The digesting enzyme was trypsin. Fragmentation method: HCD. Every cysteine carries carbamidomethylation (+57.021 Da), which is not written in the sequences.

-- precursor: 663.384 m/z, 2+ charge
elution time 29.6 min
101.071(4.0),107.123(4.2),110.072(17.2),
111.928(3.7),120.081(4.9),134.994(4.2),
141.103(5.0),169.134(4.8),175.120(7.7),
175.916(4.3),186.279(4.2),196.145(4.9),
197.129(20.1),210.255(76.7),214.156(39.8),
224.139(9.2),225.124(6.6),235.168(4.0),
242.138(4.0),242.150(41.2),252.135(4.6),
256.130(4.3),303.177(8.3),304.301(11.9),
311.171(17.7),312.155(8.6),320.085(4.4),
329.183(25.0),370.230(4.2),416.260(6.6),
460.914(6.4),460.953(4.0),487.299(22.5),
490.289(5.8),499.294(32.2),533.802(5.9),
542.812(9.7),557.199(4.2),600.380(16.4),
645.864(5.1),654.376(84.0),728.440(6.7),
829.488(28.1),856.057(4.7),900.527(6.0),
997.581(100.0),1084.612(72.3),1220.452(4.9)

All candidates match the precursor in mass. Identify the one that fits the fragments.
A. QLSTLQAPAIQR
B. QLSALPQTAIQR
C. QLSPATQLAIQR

C fits best. b and y ions with a match: 10 for A, 10 for B and 14 for C.

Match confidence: 99%
Fragment ions:
m/z 101.071: a1
m/z 175.120: y1
m/z 214.156: a2
m/z 224.139: b2-H2O
m/z 225.124: b2-NH3
m/z 242.150: b2
m/z 256.130: SPA internal
m/z 303.177: y2
m/z 311.171: b3-H2O
m/z 312.155: b3-NH3
m/z 329.183: b3
m/z 416.260: y3
m/z 487.299: y4
m/z 490.289: y9-H2O++
m/z 499.294: y9++
m/z 533.802: y10-H2O++
m/z 542.812: y10++
m/z 600.380: y5
m/z 654.376: precursor-H2O++
m/z 728.440: y6
m/z 829.488: y7
m/z 900.527: y8
m/z 997.581: y9
m/z 1084.612: y10